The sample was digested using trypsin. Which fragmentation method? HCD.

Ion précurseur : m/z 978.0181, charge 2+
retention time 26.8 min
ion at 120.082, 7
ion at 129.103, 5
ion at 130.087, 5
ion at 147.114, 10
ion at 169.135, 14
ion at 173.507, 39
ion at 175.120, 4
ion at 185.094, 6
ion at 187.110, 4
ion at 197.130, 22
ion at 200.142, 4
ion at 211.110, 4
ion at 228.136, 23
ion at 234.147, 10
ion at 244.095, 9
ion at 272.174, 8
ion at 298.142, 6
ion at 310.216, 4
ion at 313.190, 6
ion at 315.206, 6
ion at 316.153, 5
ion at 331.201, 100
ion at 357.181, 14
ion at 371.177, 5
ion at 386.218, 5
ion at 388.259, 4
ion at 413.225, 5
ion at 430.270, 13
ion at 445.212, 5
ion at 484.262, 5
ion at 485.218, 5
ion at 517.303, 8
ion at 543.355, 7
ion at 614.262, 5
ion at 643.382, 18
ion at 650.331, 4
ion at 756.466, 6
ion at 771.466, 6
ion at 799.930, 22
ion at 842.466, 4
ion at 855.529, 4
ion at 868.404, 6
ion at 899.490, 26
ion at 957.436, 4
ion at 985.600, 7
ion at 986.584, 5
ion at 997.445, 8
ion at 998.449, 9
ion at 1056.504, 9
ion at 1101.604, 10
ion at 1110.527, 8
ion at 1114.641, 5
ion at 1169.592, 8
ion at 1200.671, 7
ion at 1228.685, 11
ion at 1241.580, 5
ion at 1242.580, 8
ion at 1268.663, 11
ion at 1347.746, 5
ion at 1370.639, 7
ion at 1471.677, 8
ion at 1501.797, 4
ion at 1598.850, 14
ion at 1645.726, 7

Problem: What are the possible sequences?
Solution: INEPSWNETIEVLVPSK [0.99]

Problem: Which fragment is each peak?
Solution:
y(1): 147.114
y(2): 234.147
y(3): 331.201
y(4): 430.270
y(5): 543.355
y(7): 771.466
y(9): 985.600
y(10): 1114.641
y(11): 1228.685
y(13): 1501.797
y(14): 1598.850
y(14) 2+: 799.930
b(2): 228.136
b(3): 357.181
y(1)-H2O: 129.103
y(1)-NH3: 130.087
y(3)-H2O: 313.190
b(2)-NH3: 211.110
a(2): 200.142
int(VP-CO): 169.135
int(PS): 185.094
int(VP): 197.130
int(NE): 244.095
int(LVP): 310.216
int(PSW): 371.177
int(PSWN): 485.218
int(PSWNE): 614.262

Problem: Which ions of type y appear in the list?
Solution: y1, y2, y3, y4, y5, y7, y9, y10, y11, y13 and y14.

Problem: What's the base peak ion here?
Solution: The signal at m/z 331.201 is annotated y(3): the last 3 residues (PSK), charge 1+.

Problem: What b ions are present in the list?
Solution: b2 and b3.

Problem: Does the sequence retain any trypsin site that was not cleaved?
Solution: Count: 0.